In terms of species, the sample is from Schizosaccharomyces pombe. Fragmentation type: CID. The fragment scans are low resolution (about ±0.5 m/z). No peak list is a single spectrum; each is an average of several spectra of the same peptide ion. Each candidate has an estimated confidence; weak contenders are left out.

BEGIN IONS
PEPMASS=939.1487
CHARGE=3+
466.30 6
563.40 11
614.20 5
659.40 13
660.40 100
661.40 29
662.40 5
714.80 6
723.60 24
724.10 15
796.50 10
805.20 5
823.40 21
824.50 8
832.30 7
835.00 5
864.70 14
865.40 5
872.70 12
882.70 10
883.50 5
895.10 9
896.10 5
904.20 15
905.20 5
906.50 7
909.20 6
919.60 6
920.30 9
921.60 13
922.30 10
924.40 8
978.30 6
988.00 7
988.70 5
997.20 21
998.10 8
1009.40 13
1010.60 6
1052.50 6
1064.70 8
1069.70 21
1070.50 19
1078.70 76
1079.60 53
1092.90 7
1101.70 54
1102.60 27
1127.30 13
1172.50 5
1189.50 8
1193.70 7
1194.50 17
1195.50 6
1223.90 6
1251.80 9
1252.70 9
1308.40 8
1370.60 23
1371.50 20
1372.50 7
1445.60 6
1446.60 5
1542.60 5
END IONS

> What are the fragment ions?
y4 = 466.30 | y5 +P = 563.40 | y6 +P = 660.40 | y7 +Y = 823.40 | y8 +W = 1009.40 | y11 +PTY = 1370.60 | y14²⁺ +HQQ = 882.70 | y18²⁺ = 1101.70 | y20²⁺ +GK = 1194.50 | y20³⁺ = 796.50 | y21²⁺ +D = 1251.80 | y22²⁺ +I = 1308.40 | y22³⁺ = 872.70 | b6 = 614.20 | b9 +PNV = 924.40 | b10 +Q = 1052.50 | b11 +H = 1189.50 | b12²⁺ +Q = 659.40 | b13 +Q = 1445.60 | b13²⁺ = 723.60 | b14 +P = 1542.60 | b16²⁺ +TY = 904.20 | b17²⁺ +W = 997.20 | b18²⁺ +Y = 1078.70 | b19²⁺ +P = 1127.30 | b9-H2O = 906.50 | b16-H2O²⁺ = 895.10 | b18-H2O²⁺ = 1069.70 | y6 iso1 = 661.40 | y7 iso1 = 824.50 | y8 iso1 = 1010.60 | y11 iso1 = 1371.50 | b13 iso1 = 1446.60

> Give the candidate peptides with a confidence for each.
VTIDGKPNVQHQQPTYWYPPPPPR
Confidence in the match: firm, 99%
Alternative assignments: none found